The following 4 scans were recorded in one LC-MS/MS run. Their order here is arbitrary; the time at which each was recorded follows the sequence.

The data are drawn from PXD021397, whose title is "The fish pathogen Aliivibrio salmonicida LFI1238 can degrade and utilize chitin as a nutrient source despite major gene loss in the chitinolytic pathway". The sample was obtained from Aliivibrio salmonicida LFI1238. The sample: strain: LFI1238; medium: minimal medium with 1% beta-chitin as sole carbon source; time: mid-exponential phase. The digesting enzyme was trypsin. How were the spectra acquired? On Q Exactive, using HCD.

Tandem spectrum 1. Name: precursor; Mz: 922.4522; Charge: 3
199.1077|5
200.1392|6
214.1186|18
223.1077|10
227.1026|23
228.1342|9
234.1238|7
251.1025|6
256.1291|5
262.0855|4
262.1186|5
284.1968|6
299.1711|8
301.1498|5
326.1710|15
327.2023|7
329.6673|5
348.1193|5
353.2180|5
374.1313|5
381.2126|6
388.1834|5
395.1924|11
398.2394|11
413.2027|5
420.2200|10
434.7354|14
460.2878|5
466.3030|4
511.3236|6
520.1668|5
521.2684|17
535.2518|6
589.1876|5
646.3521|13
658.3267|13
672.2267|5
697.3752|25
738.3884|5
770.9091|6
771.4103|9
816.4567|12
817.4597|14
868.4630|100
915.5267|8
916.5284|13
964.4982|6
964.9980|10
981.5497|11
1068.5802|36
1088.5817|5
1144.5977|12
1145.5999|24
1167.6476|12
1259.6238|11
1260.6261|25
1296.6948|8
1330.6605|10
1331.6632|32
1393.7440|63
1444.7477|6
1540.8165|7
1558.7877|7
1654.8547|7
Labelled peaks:
420.2200 y4
521.2684 y5 +T
658.3267 y6 +H
329.6673 y6²⁺
771.4103 y7 +L
868.4630 y8 +P
434.7354 y8²⁺
981.5497 y9 +L
1068.5802 y10 +S
1167.6476 y11 +V
1296.6948 y12 +E
1393.7440 y13 +P
697.3752 y13²⁺
1540.8165 y14 +F
770.9091 y14²⁺
1654.8547 y15 +N
964.4982 y18²⁺ +SSV
251.1025 b2 +YS
348.1193 b3-H2O
520.1668 b5-NH3
223.1077 a2
199.1077 int PE-CO
214.1186 int VN
227.1026 int PE
234.1238 int NF-CO
262.1186 int NF
301.1498 int SVN
326.1710 int PEV
374.1313 int SDNG
388.1834 int SSVN
413.2027 int PEVS
964.9980 y18²⁺ M+1
Putative IDs: {"YSDNGSTLSSVNFPEVSLPLHTGTSR": "99%"}
Looks chimeric with: AIVNLADGGDVGIGETLAR/2 at m/z 920.99, with b3 284.1968, b4 398.2394, y4 460.2878, b5 511.3236, y6 646.3521, y8 816.4567, y9 915.5267, y12 1144.5977, y13 1259.6238, y14 1330.6605
Elution time: 43.7 minutes

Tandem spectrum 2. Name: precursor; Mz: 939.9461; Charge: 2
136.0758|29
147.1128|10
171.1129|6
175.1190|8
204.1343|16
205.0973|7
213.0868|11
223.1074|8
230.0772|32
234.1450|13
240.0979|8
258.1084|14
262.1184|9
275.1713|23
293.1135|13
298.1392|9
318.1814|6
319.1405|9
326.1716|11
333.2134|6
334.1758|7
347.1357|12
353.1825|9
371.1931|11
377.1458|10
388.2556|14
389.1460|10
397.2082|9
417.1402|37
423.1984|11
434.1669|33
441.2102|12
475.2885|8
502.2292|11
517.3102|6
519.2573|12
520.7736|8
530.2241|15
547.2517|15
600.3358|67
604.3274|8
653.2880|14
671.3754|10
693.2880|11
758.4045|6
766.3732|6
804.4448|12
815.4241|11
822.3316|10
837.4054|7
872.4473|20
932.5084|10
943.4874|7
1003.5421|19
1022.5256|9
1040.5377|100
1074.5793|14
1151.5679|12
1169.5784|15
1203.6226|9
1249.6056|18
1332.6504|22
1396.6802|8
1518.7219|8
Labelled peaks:
147.1128 y1 +K
204.1343 y2 +G
275.1713 y3 +A
388.2556 y4 +I
600.3358 y6 +PD
671.3754 y7 +A
758.4045 y8 +S
815.4241 y9 +G
872.4473 y10 +G
943.4874 y11 +A
1040.5377 y12 +P
520.7736 y12²⁺
1169.5784 y13 +E
1332.6504 y14 +Y
230.0772 b2 +DN
377.1458 b3 +F
434.1669 b4 +G
547.2517 b5 +L
1022.5256 y12-H2O
1151.5679 y13-H2O
417.1402 b4-NH3
530.2241 b5-NH3
693.2880 b6-NH3
822.3316 b7-NH3
519.2573 a5
171.1129 int GL
205.0973 int FG
213.0868 int PD
262.1184 int NF
293.1135 int YE
298.1392 int EPA
318.1814 int FGL
319.1405 int NFG
326.1716 int PDI
334.1758 int GLY
397.2082 int APDI
441.2102 int PAGGSA
136.0758 imm. Y
Putative IDs: {"DNFGLYEPAGGSAPDIAGK": "98%"}
Elution time: 40.6 minutes

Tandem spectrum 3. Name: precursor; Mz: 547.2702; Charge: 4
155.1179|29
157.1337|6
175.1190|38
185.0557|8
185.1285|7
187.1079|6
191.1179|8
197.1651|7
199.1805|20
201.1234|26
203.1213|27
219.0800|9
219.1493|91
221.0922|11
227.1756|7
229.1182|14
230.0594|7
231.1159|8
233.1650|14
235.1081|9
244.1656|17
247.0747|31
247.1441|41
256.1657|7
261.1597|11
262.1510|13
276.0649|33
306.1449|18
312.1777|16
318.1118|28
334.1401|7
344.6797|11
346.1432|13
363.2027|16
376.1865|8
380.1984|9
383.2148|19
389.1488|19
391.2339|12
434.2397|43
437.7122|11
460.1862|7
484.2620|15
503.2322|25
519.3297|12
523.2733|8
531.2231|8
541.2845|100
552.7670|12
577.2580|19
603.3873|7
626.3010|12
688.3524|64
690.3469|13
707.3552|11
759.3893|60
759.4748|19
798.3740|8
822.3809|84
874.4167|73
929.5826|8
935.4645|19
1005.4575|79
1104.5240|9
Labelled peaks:
175.1190 y1 +R
312.1777 y2 +H
383.2148 y3 +A
484.2620 y4 +T
541.2845 y5 +G
688.3524 y6 +F
344.6797 y6²⁺
759.3893 y7 +A
380.1984 y7²⁺
874.4167 y8 +D
437.7122 y8²⁺
1005.4575 y9 +M
503.2322 y9²⁺
1104.5240 y10 +V
552.7670 y10²⁺
626.3010 y11²⁺ +F
363.2027 b3 +KYA
434.2397 b4 +A
707.3552 b6 +LC[Carbamidomethyl]
822.3809 b7 +D
935.4645 b8 +I
523.2733 y5-H2O
157.1337 int AL-CO
185.1285 int AL
201.1234 int DI-CO
203.1213 int VM-CO
219.0800 int MD-CO
219.1493 int FV-CO
229.1182 int DI
231.1159 int VM
233.1650 int IF-CO
235.1081 int YA
247.0747 int MD
247.1441 int FV
256.1657 int AAL
261.1597 int IF
276.0649 int C[Carbamidomethyl]D
306.1449 int YAA
318.1118 int MDA
334.1401 int DAF
346.1432 int VMD
376.1865 int DIF
389.1488 int LC[Carbamidomethyl]D
460.1862 int ALC[Carbamidomethyl]D
Putative IDs: {"KYAALC[Carbamidomethyl]DIFVMDAFGTAHR": "99%"}
Elution time: 43.6 minutes

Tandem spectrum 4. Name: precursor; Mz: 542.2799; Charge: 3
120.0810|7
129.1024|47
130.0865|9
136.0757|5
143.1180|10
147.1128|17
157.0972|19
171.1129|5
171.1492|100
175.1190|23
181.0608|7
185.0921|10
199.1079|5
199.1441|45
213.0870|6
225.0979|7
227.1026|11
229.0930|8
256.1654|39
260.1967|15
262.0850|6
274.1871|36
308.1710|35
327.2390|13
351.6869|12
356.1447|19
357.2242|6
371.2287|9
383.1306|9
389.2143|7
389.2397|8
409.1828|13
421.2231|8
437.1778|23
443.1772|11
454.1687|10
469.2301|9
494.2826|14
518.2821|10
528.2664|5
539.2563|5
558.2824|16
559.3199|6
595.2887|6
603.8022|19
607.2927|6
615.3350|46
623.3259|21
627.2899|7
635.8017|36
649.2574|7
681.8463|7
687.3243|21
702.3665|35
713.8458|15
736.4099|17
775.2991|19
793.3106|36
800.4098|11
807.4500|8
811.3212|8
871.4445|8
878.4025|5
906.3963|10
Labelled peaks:
175.1190 y1 +R
274.1871 y2 +V
421.2231 y3 +M[Oxidation]
558.2824 y4 +H
687.3243 y5 +E
800.4098 y6 +I
871.4445 y7 +A
607.2927 y12²⁺
635.8017 y13²⁺ +G
713.8458 y15²⁺ +GV
199.1441 b2 +VV
256.1654 b3 +G
357.2242 y3-CH4SO
494.2826 y4-CH4SO
623.3259 y5-CH4SO
736.4099 y6-CH4SO
807.4500 y7-CH4SO
603.8022 y13-CH4SO²⁺
627.2899 y13-NH3²⁺
681.8463 y15-CH4SO²⁺
171.1492 a2
229.0930 int GGN
Putative IDs: {"VVGVGGGGGNAIEHM[Oxidation]VR": "99%"}
Elution time: 17.2 minutes